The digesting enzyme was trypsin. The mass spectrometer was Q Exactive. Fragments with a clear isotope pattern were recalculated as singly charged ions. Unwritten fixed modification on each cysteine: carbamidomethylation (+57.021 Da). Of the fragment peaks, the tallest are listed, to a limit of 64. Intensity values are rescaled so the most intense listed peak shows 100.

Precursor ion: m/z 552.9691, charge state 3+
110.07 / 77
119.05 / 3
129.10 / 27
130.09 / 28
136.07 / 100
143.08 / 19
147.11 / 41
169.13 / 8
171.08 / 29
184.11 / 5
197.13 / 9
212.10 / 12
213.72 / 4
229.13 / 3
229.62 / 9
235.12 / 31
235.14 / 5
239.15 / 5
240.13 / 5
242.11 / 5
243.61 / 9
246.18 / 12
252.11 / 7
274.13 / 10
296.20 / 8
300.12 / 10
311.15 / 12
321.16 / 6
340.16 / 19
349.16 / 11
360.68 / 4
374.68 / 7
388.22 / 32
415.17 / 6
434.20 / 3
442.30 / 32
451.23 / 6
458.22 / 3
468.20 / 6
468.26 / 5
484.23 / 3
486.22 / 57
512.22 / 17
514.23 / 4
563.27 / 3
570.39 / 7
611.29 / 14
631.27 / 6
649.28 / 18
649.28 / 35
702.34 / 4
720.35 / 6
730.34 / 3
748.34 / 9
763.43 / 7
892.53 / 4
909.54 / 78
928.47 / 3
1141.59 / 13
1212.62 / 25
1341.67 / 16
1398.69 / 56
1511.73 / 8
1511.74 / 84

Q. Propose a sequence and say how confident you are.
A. HPGGHYVPNQKPVVK (confidence 99%)

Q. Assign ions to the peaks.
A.
y1 147.11
y2 246.18
y4 442.30
y5 570.39
y8 909.54
b2 235.12
b4 349.16
b5 486.22
b5 2+ 243.61
b6 649.28
b7 748.34
b7 2+ 374.68
y1-H2O 129.10
y1-NH3 130.09
y8-NH3 892.53
b3-H2O 274.13
b6-H2O 631.27
b7-H2O 730.34
a4 321.16
a5 458.22
internal VP-CO 169.13
internal PN-CO 184.11
internal VP 197.13
internal PN 212.10
internal GGH 252.11
internal PVV 296.20
internal PNQ 340.16
internal GGHY 415.17
internal PNQK 468.26
internal PGGHY 512.22
internal PGGHYV 611.29
imm H 110.07
imm Y 136.07

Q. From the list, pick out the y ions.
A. y1, y2, y4, y5 and y8.

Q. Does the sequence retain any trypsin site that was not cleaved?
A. Missed sites: 0.